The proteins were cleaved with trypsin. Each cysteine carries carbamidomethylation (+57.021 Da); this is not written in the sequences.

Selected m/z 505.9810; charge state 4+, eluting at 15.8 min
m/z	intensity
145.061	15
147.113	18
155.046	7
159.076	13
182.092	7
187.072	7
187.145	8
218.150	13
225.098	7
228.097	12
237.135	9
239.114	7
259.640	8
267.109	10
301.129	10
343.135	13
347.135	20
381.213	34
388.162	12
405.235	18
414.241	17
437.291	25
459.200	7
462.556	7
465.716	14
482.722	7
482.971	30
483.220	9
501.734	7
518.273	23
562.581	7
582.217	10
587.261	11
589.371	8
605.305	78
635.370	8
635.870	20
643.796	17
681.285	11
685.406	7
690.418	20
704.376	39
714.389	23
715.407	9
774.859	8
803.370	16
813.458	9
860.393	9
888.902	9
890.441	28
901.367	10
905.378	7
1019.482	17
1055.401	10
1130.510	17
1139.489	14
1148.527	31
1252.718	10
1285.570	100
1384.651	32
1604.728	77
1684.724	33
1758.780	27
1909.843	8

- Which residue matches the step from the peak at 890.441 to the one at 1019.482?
  Between the peaks lies a gap of 129.041, matching glutamate (E), for which the residue mass is 129.043.

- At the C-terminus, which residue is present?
  K (lysine).

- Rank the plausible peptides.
  GSTGNGYVHEEGEVSHYAK
Certainty: confident

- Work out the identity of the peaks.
  145.061 (b2); 147.113 (y1); 159.076 (int(TG)); 187.072 (int(EG)); 218.150 (y2); 225.098 (int(SH)); 228.097 (b3-H2O); 237.135 (int(VH)); 239.114 (int(HE-CO)); 259.640 (y4++); 267.109 (int(HE)); 301.129 (int(HY)); 381.213 (y3); 388.162 (int(SHY)); 459.200 (int(SHYA)); 501.734 (y9-NH3++); 518.273 (y4); 605.305 (y5); 704.376 (y6); 890.441 (y8); 1019.482 (y9); 1130.510 (y10-H2O); 1148.527 (y10); 1285.570 (y11); 1384.651 (y12); 1604.728 (y14); 1758.780 (y16-NH3)

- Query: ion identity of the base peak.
  At m/z 1285.570: y11, corresponding to the last 11 residues (HEEGEVSHYAK), charge 1+.

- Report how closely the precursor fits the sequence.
  m/z (calc) = 505.9803; error = +1.3 ppm.

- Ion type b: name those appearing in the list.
  b2.

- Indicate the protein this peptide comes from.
  Methionine aminopeptidase 2 (SMACR_05580, A0A8S8ZGL3), residues 327 to 345.